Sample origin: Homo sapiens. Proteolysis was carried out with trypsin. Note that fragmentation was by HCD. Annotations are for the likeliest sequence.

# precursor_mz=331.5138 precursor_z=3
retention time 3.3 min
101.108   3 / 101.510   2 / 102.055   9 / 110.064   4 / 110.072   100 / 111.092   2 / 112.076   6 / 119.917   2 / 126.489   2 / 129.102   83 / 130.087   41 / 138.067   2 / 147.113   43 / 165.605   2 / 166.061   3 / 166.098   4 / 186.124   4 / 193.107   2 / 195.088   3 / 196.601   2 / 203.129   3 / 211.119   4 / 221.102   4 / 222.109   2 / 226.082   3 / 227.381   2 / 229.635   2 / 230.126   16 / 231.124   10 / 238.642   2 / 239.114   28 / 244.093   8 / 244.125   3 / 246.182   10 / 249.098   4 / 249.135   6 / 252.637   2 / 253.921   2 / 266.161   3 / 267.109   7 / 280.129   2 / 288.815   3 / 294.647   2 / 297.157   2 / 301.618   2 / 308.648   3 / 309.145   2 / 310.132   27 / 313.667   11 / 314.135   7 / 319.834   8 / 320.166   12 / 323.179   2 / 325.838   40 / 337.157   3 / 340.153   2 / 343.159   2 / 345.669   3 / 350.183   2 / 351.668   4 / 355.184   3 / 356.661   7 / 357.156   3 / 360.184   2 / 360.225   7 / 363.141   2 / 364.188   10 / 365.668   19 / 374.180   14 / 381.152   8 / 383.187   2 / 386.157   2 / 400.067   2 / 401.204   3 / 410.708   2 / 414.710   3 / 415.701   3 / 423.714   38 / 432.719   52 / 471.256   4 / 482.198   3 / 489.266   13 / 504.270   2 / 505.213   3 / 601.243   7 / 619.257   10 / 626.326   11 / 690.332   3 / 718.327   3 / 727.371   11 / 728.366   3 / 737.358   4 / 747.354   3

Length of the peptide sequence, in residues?
A total of 8 residues.

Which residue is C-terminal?
It is lysine (K).

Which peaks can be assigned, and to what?
m/z 147.11: y1
m/z 246.18: y2
m/z 360.23: y3
m/z 489.27: y4
m/z 626.33: y5
m/z 313.67: y5++
m/z 727.37: y6
m/z 364.19: y6++
m/z 432.72: y7++
m/z 288.82: y7+++
m/z 266.16: b2
m/z 504.27: b4
m/z 252.64: b4++
m/z 747.35: b6
m/z 374.18: b6++
m/z 423.71: b7++
m/z 129.10: y1-H2O
m/z 130.09: y1-NH3
m/z 471.26: y4-H2O
m/z 355.18: y6-H2O++
m/z 249.14: b2-NH3
m/z 350.18: b3-NH3
m/z 244.13: b4-NH3++
m/z 308.65: b5-NH3++
m/z 365.67: b6-NH3++
m/z 414.71: b7-H2O++
m/z 101.11: a1
m/z 325.84: parent-NH3+++
m/z 211.12: int(HT-CO)
m/z 221.10: int(HT-H2O)
m/z 226.08: int(EN-H2O)
m/z 239.11: int(HT)
m/z 244.09: int(EN)
m/z 249.10: int(HE-H2O)
m/z 267.11: int(HE)
m/z 343.16: int(ENV)
m/z 363.14: int(HEN-H2O)
m/z 381.15: int(HEN)
m/z 482.20: int(THEN)
m/z 505.21: int(HTHE)
m/z 102.06: imm(E)
m/z 110.07: imm(H)

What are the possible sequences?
{"KHTHENVK": "99%"}